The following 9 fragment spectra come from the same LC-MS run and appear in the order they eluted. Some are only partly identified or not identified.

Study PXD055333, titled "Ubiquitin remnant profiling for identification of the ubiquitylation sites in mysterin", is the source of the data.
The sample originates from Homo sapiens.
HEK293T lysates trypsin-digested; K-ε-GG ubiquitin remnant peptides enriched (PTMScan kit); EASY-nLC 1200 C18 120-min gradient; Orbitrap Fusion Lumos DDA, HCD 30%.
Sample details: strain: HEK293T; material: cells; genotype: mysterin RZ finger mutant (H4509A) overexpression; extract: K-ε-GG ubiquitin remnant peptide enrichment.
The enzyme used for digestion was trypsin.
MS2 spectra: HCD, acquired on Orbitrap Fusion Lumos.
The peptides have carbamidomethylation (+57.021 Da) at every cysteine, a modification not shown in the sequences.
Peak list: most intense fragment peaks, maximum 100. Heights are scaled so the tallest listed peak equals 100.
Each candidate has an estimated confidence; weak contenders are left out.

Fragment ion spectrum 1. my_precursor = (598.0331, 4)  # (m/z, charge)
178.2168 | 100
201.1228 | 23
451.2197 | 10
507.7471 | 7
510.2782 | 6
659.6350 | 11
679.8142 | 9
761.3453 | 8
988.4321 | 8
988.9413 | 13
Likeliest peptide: DIGKPEVEYDCDNLQHSK[+114.0429]K (0.50)
Peak labels: [(679.8142, "y10++"), (761.3453, "y11++"), (988.4321, "y15++"), (507.7471, "b9-NH3++"), (201.1228, "a2+"), (988.9413, "y15++ 13C")]

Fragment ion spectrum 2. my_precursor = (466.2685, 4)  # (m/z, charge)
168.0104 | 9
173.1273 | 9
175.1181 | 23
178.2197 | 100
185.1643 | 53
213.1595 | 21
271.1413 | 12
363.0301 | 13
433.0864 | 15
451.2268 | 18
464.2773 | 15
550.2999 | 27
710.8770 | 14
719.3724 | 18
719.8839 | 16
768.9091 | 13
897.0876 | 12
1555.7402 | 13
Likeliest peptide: LVLVGDGGTGK[+114.0429]TTFVKR (0.45); or LVLVGDGGTGKTTFVK[+114.0429]R (0.40)
Localization is not certain.
Peak labels (first sequence): [(175.1181, "y1+"), (719.3724, "y13++"), (768.9091, "y14++"), (213.1595, "b2+"), (185.1643, "a2+")]

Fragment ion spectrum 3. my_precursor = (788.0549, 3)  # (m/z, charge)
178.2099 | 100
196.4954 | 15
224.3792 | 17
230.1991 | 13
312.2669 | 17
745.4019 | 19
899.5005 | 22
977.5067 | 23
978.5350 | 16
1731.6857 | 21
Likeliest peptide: GGK[+114.0429]QFILQCDSDPELVQWK (0.60)
Peak labels: [(899.5005, "y7+"), (745.4019, "b6+")]

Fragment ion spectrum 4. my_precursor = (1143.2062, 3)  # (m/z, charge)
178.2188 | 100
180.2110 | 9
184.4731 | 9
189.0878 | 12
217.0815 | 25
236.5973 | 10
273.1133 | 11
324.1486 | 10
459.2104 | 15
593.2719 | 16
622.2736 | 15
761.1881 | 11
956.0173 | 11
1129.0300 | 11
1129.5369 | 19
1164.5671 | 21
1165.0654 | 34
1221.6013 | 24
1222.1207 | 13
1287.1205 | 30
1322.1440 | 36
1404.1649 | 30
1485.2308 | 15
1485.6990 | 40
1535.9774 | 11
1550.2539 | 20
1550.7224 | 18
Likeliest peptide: SEIEYYAMLAK[+114.0429]TGVHHYSGNNIELGTACGK (0.60)
Peak labels: [(593.2719, "y6+"), (1129.0300, "y20++"), (1164.5671, "y21++"), (1322.1440, "y24++"), (1485.2308, "y26++"), (217.0815, "b2+"), (459.2104, "b4+"), (622.2736, "b5+"), (189.0878, "a2+"), (1129.5369, "y20++ 13C"), (1165.0654, "y21++ 13C")]

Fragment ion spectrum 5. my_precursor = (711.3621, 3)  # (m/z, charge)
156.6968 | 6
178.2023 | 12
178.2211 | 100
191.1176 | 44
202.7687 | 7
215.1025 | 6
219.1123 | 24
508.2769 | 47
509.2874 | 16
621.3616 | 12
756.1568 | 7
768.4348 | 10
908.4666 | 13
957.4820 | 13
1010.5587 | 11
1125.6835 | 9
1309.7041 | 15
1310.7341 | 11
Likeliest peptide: AFVDFNEGEIK[+114.0429]FIPTYK (0.90)
Peak labels: [(508.2769, "y4+"), (621.3616, "y5+"), (768.4348, "y6+"), (1010.5587, "y7+"), (1309.7041, "y10+"), (957.4820, "y15++"), (219.1123, "b2+"), (191.1176, "a2+"), (215.1025, "int(VD)")]

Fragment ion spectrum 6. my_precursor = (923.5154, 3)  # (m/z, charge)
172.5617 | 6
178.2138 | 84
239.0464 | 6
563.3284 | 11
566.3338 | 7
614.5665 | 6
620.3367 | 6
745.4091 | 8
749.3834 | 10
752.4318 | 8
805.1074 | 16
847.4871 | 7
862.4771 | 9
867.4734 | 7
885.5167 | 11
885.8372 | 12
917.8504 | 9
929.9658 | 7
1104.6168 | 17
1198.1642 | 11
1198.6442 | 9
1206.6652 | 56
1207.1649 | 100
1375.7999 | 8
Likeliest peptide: DLKPQNLLIDDKGTIK[+114.0429]LADFGLAR (0.85)
Peak labels: [(563.3284, "y5+"), (749.3834, "y7+"), (862.4771, "y8+"), (1104.6168, "y9+"), (752.4318, "y13++"), (1206.6652, "y21++"), (1198.1642, "y21-NH3++"), (917.8504, "precursor-NH3+++"), (1207.1649, "y21++ 13C")]

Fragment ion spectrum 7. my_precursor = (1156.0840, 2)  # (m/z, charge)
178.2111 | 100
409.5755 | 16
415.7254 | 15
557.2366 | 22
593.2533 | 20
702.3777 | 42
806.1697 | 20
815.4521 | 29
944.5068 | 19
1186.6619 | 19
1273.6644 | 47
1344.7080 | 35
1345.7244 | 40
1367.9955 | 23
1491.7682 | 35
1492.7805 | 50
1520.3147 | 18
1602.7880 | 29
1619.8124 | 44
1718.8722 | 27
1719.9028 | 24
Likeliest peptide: STGEAFVQFASK[+114.0429]EIAENALGK (0.90)
Peak labels: [(702.3777, "y7+"), (815.4521, "y8+"), (944.5068, "y9+"), (1186.6619, "y10+"), (1273.6644, "y11+"), (1344.7080, "y12+"), (1491.7682, "y13+"), (1619.8124, "y14+"), (1718.8722, "y15+"), (593.2533, "b6+"), (1602.7880, "y14-NH3+"), (1492.7805, "y13+ 13C")]

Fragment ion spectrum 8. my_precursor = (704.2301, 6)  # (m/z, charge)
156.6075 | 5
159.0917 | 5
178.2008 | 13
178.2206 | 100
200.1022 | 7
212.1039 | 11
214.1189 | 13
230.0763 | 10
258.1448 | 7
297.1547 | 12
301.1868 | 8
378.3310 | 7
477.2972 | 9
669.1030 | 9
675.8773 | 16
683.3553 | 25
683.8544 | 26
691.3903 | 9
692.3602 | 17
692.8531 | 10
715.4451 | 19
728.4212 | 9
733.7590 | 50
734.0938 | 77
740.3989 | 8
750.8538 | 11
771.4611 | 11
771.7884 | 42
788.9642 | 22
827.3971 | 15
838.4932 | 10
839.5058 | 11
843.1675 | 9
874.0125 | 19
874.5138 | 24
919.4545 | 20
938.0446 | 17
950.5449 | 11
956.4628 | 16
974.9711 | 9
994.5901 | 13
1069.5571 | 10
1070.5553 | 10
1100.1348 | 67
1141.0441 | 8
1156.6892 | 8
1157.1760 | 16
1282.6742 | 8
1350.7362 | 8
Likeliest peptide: NDEELNKLLGGVTIAQGGVLPNIQAVLLPKK[+114.0429]TESHKPGK (0.35); or NDEELNKLLGGVTIAQGGVLPNIQAVLLPKKTESHK[+114.0429]PGK (0.30); or NDEELNKLLGGVTIAQGGVLPNIQAVLLPK[+114.0429]KTESHKPGK (0.25)
Localization is not certain.
Peak labels (first sequence): [(301.1868, "y3+"), (1350.7362, "y11+"), (675.8773, "y11++"), (788.9642, "y13++"), (838.4932, "y14++"), (874.0125, "y15++"), (938.0446, "y16++"), (994.5901, "y17++"), (1100.1348, "y19++"), (733.7590, "y19+++"), (1156.6892, "y20++"), (771.4611, "y20+++"), (230.0763, "b2+"), (956.4628, "b8+"), (1069.5571, "b9+"), (1282.6742, "b12+"), (692.3602, "b13++"), (683.3553, "b13-H2O++"), (683.8544, "b13-NH3++"), (740.3989, "b14-NH3++"), (200.1022, "int(AQ)"), (212.1039, "int(PN)"), (214.1189, "int(GGV)"), (258.1448, "int(GVT)"), (734.0938, "y19+++ 13C"), (874.5138, "y15++ 13C"), (1070.5553, "b9+ 13C")]

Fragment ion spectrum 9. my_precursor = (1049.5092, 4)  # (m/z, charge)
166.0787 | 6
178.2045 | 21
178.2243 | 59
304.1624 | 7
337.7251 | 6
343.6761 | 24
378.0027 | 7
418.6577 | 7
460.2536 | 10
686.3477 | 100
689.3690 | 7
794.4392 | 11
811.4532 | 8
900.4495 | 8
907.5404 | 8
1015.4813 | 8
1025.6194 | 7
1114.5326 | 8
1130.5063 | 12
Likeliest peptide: SLAANLQLLTQGQSEQK[+114.0429]PLILTEDDDEDDDVPEGVER (0.60)
Peak labels: [(304.1624, "y2+"), (460.2536, "y4+"), (686.3477, "y6+"), (343.6761, "y6++"), (900.4495, "y8+"), (1015.4813, "y9+"), (1130.5063, "y10+"), (811.4532, "b8+"), (1025.6194, "b10+"), (794.4392, "b8-NH3+"), (907.5404, "b9-NH3+")]